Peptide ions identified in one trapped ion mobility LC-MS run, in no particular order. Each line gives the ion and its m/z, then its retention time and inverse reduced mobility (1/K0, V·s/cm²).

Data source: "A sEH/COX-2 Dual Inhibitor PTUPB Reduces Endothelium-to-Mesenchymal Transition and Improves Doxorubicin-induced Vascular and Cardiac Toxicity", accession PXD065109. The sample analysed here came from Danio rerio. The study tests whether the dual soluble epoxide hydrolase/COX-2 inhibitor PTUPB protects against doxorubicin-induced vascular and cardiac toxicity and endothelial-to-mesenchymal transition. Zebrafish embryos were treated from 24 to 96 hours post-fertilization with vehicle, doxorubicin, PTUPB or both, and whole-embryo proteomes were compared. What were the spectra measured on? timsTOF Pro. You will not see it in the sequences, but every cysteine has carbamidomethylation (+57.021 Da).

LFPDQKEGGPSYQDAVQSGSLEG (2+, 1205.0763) RT 53.7 min; 1/K0 = 1.216
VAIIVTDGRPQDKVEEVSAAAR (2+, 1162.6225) RT 64.4 min; 1/K0 = 1.270
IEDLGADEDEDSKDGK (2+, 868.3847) RT 22.7 min; 1/K0 = 1.017
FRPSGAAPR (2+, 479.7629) RT 59.7 min; 1/K0 = 0.806
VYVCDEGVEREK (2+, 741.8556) RT 23.5 min; 1/K0 = 0.991
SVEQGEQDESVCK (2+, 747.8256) RT 19.6 min; 1/K0 = 0.934
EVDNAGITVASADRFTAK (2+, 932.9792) RT 62.6 min; 1/K0 = 1.189
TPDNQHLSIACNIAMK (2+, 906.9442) RT 64.6 min; 1/K0 = 1.090
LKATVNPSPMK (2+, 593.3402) RT 24.8 min; 1/K0 = 0.890
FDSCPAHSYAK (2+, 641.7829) RT 21.5 min; 1/K0 = 0.918
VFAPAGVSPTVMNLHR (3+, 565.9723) RT 67.8 min; 1/K0 = 0.880
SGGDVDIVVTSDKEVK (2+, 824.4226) RT 59.6 min; 1/K0 = 1.098
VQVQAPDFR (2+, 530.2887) RT 51.1 min; 1/K0 = 0.813
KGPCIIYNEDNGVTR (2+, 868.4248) RT 62.1 min; 1/K0 = 1.071
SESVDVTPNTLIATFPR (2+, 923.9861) RT 66.8 min; 1/K0 = 1.083
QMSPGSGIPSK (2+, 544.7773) RT 24.1 min; 1/K0 = 0.833
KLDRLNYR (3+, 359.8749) RT 21.9 min; 1/K0 = 0.692
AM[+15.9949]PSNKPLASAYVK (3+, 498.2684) RT 26.1 min; 1/K0 = 0.816
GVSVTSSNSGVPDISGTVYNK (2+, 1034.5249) RT 50.5 min; 1/K0 = 1.139
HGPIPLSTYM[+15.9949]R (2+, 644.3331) RT 30.9 min; 1/K0 = 0.902
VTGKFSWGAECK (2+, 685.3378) RT 29.4 min; 1/K0 = 0.941
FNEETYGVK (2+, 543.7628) RT 26.3 min; 1/K0 = 0.833
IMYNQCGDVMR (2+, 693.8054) RT 49.2 min; 1/K0 = 0.946
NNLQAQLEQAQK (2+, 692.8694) RT 28.8 min; 1/K0 = 0.932
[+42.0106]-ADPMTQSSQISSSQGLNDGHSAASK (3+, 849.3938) RT 41.4 min; 1/K0 = 1.048
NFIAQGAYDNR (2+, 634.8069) RT 29.5 min; 1/K0 = 0.907
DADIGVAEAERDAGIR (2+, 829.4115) RT 58.9 min; 1/K0 = 1.098
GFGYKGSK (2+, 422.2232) RT 18.8 min; 1/K0 = 0.769
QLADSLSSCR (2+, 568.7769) RT 25.6 min; 1/K0 = 0.837
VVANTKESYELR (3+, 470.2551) RT 24.7 min; 1/K0 = 0.774
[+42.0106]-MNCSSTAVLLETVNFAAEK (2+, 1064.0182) RT 65.6 min; 1/K0 = 1.308
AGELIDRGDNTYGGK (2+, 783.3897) RT 24.8 min; 1/K0 = 1.009
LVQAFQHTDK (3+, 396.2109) RT 23.7 min; 1/K0 = 0.706
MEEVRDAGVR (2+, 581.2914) RT 21.2 min; 1/K0 = 0.872
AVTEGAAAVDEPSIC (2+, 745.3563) RT 35.7 min; 1/K0 = 0.948
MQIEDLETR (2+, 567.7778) RT 51.6 min; 1/K0 = 0.885
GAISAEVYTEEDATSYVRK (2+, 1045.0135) RT 62.6 min; 1/K0 = 1.248
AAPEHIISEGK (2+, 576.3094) RT 23.1 min; 1/K0 = 0.862
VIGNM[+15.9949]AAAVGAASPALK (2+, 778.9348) RT 50.9 min; 1/K0 = 1.008
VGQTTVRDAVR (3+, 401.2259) RT 21.4 min; 1/K0 = 0.683
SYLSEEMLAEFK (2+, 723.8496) RT 67.5 min; 1/K0 = 0.952
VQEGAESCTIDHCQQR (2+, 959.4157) RT 20.5 min; 1/K0 = 1.112
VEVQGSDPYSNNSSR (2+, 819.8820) RT 23.2 min; 1/K0 = 0.984
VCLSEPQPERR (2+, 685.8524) RT 24.1 min; 1/K0 = 0.923
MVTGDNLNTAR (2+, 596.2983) RT 23.8 min; 1/K0 = 0.870
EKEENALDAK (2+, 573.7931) RT 18.1 min; 1/K0 = 0.863
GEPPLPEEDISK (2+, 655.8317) RT 46.7 min; 1/K0 = 0.901
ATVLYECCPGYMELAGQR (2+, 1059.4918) RT 58.2 min; 1/K0 = 1.140
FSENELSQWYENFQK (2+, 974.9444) RT 66.5 min; 1/K0 = 1.099
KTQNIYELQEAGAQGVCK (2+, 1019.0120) RT 60.2 min; 1/K0 = 1.129
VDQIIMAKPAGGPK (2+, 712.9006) RT 63.0 min; 1/K0 = 1.010
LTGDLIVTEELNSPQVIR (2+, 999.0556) RT 66.5 min; 1/K0 = 1.156
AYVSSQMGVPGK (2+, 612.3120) RT 44.8 min; 1/K0 = 0.882
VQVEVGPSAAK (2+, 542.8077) RT 26.0 min; 1/K0 = 0.824
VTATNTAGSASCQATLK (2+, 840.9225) RT 23.5 min; 1/K0 = 1.015